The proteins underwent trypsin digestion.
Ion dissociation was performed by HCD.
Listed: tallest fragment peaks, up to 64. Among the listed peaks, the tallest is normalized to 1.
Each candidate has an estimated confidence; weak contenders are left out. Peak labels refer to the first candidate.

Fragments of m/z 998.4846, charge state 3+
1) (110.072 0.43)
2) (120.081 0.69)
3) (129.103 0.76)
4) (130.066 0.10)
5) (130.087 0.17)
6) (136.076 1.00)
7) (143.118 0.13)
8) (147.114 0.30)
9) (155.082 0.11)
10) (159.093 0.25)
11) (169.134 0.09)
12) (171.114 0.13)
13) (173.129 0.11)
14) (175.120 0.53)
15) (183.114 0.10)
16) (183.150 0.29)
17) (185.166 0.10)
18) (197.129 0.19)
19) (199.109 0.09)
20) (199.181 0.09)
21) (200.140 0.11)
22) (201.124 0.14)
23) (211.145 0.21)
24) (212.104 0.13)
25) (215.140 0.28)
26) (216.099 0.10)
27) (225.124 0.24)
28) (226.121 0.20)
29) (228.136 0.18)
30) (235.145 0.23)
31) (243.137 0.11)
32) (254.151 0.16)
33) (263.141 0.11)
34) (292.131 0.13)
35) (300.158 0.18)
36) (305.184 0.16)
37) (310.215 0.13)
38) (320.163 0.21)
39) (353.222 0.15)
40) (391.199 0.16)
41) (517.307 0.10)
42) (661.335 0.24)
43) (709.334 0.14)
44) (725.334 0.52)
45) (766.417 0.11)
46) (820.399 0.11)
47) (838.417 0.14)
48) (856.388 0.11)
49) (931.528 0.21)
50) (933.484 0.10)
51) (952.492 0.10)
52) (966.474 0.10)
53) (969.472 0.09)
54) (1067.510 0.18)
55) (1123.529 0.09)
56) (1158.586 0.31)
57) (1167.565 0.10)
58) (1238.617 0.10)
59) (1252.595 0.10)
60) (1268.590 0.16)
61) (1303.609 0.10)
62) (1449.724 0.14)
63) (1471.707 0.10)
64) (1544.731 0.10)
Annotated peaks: 129.10: y1-18, 130.09: y1-17, 136.08: Y immonium, 147.11: y1, 159.09: W immonium, 200.14: y2-18, 201.12: y2-17, 228.14: internal-GAV, 235.15: a2, 263.14: b2, 292.13: internal-YGA, 305.18: y3, 320.16: b3, 391.20: b4, 766.42: y7, 952.49: y8, 1067.51: y19^2, 1238.62: y11, 1252.60: y22^2, 1268.59: b12, 1449.72: y13, 1544.73: b14
Matches:
- VYGAVLEQPSSDLYPNASQWYQAVSAK and a sodium ion in place of a proton (+21.982 Da), position not fixed by the fragments (prob. 90%)
Observed mass: 2992.432 Da